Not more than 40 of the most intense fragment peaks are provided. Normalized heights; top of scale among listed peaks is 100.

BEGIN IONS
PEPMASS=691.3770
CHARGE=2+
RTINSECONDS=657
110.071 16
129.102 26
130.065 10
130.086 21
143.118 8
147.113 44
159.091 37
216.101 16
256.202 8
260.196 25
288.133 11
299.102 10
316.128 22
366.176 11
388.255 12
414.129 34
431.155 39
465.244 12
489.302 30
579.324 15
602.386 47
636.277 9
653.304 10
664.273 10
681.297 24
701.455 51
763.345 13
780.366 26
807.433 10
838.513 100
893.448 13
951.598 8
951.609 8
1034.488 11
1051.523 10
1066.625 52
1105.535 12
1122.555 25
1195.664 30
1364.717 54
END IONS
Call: WEDIHVITGALK, probability 0.99
Modified residues: none
Molecular formula: C64H100N16O18
Calculated mass: 1380.7402 Da
Precursor error: -0.5 ppm
Matched intensity: 76%
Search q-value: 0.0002
Observed mass: 1380.739 Da
Peak identities:
110.071: imm. H
129.102: y1-H2O
130.086: y1-NH3
147.113: y1
159.091: imm. W
260.196: y2
288.133: a2
316.128: b2
366.176: int DIH
388.255: y4
431.155: b3
465.244: int DIHV
489.302: y5
602.386: y6
653.304: a5
681.297: b5
701.455: y7
780.366: b6
838.513: y8
893.448: b7
951.598: y9
1051.523: b9
1066.625: y10
1122.555: b10
1195.664: y11

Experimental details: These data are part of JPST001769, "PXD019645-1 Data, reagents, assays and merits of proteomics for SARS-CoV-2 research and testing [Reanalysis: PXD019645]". Enzyme: trypsin. Mass spectrometer: Orbitrap Fusion Lumos.